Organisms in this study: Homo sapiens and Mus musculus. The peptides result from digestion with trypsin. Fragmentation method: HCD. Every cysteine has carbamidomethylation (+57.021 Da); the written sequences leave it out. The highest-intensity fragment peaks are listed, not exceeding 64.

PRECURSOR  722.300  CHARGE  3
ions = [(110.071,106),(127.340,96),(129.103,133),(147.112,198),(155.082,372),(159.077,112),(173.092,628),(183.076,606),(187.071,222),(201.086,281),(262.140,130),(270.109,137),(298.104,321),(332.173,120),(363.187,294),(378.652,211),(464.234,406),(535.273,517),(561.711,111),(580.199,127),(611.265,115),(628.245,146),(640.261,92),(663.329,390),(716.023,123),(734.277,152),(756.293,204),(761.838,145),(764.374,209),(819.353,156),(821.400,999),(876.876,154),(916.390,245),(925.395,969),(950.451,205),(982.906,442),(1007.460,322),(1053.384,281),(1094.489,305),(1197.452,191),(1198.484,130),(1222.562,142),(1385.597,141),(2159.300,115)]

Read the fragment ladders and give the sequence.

The neutral mass is 2163.878 Da for the 3+ precursor at m/z 722.300.

y ladder (C-terminus first), start = water + proton (19.018):
y1 147.112: +128.094 = K
y2 262.140: +115.028 = D
y3 363.187: +101.047 = T
y4 464.234: +101.047 = T
y5 535.273: +71.039 = A
y6 663.329: +128.056 = Q
y7 764.374: +101.045 = T
y8 821.400: +57.026 = G
y9 950.451: +129.051 = E
y10 1007.460: +57.009 = G
y11 1094.489: +87.029 = S
y12 1222.562: +128.073 = Q
From the last y ion to the whole peptide (MH+): 942.32 = an unread stretch

Putting the steps together: [942.32]QSGEGTQATTDK. This is not a full sequence.

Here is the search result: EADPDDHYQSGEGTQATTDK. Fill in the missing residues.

- EADPDDHY: calculated 942.336, observed 942.32
Calculated mass 2163.883 Da; observed 2163.878 Da.

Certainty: confident
Peak annotations: 110.071 [imm. H] | 129.103 [y1-H2O] | 147.112 [y1] | 159.077 [int(GT)] | 173.092 [a2] | 183.076 [b2-H2O] | 187.071 [int(AD)] | 201.086 [b2] | 262.140 [y2] | 298.104 [b3-H2O] | 332.173 [y6^2] | 363.187 [y3] | 464.234 [y4] | 535.273 [y5] | 663.329 [y6] | 756.293 [int(PDDHYQ)] | 761.838 [y14^2] | 764.374 [y7] | 819.353 [y15^2] | 821.400 [y8] | 876.876 [y16^2] | 916.390 [y17-H2O^2] | 925.395 [y17^2] | 950.451 [y9] | 982.906 [y18^2] | 1007.460 [y10] | 1053.384 [b9-H2O] | 1094.489 [y11] | 1197.452 [b11-H2O] | 1222.562 [y12] | 1385.597 [y13]